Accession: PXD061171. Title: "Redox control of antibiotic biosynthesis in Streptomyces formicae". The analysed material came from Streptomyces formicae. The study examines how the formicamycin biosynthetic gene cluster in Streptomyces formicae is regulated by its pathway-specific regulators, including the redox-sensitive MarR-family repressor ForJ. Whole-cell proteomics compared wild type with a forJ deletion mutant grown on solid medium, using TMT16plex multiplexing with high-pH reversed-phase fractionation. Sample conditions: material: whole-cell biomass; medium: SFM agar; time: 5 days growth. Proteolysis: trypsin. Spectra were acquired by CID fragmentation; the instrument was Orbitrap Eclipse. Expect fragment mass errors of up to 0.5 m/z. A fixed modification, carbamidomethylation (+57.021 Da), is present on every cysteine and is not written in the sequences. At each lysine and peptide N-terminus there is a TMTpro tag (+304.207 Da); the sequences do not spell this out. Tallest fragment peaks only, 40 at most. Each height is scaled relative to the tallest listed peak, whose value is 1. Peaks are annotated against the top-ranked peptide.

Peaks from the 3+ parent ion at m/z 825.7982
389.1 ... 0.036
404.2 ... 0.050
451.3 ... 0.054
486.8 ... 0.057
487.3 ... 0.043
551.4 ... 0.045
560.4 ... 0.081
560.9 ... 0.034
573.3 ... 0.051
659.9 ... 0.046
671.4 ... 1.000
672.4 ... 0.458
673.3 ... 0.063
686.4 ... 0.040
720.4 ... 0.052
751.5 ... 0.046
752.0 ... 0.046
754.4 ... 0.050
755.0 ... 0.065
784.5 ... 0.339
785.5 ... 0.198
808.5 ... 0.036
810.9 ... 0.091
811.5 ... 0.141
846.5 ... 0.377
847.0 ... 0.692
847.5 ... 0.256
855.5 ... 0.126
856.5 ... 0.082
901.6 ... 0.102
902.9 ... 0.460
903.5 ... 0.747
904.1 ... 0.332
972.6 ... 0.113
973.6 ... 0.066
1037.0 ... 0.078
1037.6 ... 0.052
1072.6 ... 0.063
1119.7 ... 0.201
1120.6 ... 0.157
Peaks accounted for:
  404.2 y4
  671.4 y7 +PGL
  784.5 y8 +L
  855.5 y9 +A
  560.4 b3 +LAA
  901.6 b6 +DLL
  972.6 b7 +A
  1119.7 b8 +F
  754.4 b12^2+
  810.9 b13^2+ +L
  846.5 b14^2+ +A
  902.9 b15^2+ +L
  672.4 y7 isotope
  785.5 y8 isotope
  856.5 y9 isotope
  973.6 b7 isotope
  1120.6 b8 isotope
Sequence: LAADLLAFSEGDLALPGLATGR
Confidence: high
Lower-ranked matches: n/a
Elemental formula: C105[13C]7H184N26[15N]2O34 | Calculated mass: 2474.3705 Da | Precursor error: +0.9 ppm | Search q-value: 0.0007 | Protein: Malonyl CoA-acyl carrier protein transacylase (KY5_7334, A0A291QLB3) | Taxon: Streptomyces formicae | Observed mass: 2474.373 Da | Order taken from the database: L1-A3, D4-L6, S9-D12, P16-L18, A19-R22